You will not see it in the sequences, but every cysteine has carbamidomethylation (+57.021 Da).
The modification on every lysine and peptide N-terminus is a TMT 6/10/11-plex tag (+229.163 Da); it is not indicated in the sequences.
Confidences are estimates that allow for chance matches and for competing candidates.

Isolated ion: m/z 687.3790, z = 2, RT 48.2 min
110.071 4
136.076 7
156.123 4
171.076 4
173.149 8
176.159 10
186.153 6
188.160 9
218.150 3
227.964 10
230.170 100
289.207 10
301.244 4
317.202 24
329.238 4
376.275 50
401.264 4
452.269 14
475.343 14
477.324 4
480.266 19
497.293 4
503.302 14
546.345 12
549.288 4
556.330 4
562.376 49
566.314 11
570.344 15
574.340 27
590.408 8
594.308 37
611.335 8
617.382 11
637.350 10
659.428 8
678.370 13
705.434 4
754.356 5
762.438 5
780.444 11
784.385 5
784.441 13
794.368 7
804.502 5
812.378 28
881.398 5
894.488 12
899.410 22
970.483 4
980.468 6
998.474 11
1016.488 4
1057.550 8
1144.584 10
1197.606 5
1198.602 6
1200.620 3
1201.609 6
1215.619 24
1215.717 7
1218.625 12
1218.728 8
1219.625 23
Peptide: SYNW[+31.9898]SVK
Probability: 90%
Modified residues: dioxidation on W4 | Error: +3.0 ppm | Share of listed intensity explained: 58% | Cleavages seen: 6 of 6 | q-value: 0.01 | Protein: Large ribosomal subunit protein eL37A (RpL37-1, Q9VXX8) | Residues: 46-52 | Species: Drosophila melanogaster | Measured neutral mass: 1372.743 Da | Stretches of unproven order: none
Annotated peaks: 136.076 is immonium Y | 230.170 is tag ion | 289.207 is a(1) | 317.202 is b(1) | 376.275 is y(1) | 452.269 is a(2) | 475.343 is y(2) | 480.266 is b(2) | 562.376 is y(3) | 566.314 is a(3) | 594.308 is b(3) | 678.370 is p-H2O²⁺ | 762.438 is y(4)-H2O | 780.444 is y(4) | 784.385 is a(4) | 794.368 is b(4)-H2O | 812.378 is b(4) | 881.398 is b(5)-H2O | 894.488 is y(5) | 899.410 is b(5) | 970.483 is a(6) | 980.468 is b(6)-H2O | 998.474 is b(6) | 1057.550 is y(6)

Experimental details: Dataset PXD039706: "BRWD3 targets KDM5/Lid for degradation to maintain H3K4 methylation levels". Sample from Drosophila melanogaster. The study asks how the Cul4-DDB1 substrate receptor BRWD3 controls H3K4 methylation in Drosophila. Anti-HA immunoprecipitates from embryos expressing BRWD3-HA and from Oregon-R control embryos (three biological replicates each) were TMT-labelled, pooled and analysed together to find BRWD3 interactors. Experimental condition: material: embryos; time: 18-24 h after egg laying; extract: anti-HA immunoprecipitation; mixed conditions: BRWD3-HA IP and Oregon-R control IP, 3 replicates each. Digestion was done with trypsin. Fragmentation by HCD; spectra measured on Orbitrap Fusion.